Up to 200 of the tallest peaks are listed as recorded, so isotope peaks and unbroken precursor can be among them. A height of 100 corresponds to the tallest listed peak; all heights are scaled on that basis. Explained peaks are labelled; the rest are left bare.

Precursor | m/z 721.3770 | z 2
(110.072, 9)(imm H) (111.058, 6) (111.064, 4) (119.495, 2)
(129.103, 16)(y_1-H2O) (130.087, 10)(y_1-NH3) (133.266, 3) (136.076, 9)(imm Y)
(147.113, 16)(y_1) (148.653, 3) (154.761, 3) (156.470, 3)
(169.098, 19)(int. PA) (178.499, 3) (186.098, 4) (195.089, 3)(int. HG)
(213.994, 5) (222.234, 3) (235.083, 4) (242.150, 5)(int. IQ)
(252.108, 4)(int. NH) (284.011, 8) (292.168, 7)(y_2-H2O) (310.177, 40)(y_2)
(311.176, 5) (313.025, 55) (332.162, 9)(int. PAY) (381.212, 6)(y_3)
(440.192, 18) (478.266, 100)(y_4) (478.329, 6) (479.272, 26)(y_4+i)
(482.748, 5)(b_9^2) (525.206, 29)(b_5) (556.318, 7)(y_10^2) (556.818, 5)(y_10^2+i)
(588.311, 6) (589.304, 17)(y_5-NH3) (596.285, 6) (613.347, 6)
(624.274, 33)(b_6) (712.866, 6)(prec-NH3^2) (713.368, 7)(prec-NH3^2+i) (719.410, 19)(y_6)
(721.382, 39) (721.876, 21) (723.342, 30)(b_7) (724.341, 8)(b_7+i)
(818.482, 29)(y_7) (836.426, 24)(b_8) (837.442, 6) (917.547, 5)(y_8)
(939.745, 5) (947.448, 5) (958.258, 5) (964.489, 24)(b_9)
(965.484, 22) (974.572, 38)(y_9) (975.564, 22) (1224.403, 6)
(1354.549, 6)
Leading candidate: SENHGVVIQPAYK - 0.99
Modifications: none | Calculated mass: 1440.7361 Da | Intensity explained: 66% | Bonds covered: 10 of 12 | Source protein: OX-2 membrane glycoprotein (CD200, P41217) | Position in protein: 79-91 | Observed mass: 1440.739 Da

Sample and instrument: organism=Homo sapiens. Fragmentation technique: HCD.